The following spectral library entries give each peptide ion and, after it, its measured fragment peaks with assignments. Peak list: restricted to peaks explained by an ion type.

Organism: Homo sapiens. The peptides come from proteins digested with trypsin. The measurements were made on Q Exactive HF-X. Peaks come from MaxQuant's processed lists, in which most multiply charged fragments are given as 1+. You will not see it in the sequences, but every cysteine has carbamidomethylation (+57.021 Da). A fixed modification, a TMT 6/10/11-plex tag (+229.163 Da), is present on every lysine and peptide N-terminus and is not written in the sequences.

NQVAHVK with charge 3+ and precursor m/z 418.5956
picco 612.4031: 26.2 y3
picco 571.3402: 38.5 b3
picco 475.3442: 57.2 y2
picco 472.2719: 70.2 b2
picco 444.2762: 10.0 a2
picco 376.2756: 83.8 y1
picco 344.2129: 17.7 b1
picco 230.1702: 95.3 whole tag
picco 110.0713: 100.0 imm(H)
Chance of being right: 99%